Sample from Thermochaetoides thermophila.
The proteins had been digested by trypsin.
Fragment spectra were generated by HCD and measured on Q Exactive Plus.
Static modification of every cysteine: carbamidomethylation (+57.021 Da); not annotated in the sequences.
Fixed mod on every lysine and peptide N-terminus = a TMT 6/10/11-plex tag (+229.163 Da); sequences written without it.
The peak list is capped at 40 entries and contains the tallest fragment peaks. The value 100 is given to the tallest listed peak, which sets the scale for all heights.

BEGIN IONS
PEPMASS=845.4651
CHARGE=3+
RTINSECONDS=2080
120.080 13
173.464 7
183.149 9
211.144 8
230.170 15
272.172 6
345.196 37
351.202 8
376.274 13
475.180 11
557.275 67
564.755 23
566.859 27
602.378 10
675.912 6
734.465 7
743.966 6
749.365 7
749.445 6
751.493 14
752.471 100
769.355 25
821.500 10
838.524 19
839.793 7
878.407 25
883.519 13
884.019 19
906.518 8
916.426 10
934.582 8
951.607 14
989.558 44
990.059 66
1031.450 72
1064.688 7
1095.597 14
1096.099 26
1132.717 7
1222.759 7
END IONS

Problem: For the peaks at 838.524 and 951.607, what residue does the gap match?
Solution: The match is leucine or isoleucine (L/I): gap 113.083, residue mass 113.084.

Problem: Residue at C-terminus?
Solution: R, arginine.

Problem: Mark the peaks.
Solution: imm. F (120.080), int. PL-CO (183.149), int. PL (211.144), whole tag (230.170), y2 (272.172), b1 (345.196), int. DPDF (475.180), b3 (557.275), y6-NH3 (734.465), y6 (751.493), y14++ (752.471), b5 (769.355), y7-NH3 (821.500), y7 (838.524), parent-NH3+++ (839.793), y16++ (883.519), y16++ M+1 (884.019), b6 (916.426), y8-NH3 (934.582), y8 (951.607), y18++ (989.558), y18++ M+1 (990.059), b7 (1031.450), y9 (1064.688), y20++ (1095.597), y20++ M+1 (1096.099), y11 (1222.759)

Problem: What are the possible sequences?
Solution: DPDPDFDPLASALLSPILRPR
Confidence in the match: 0.99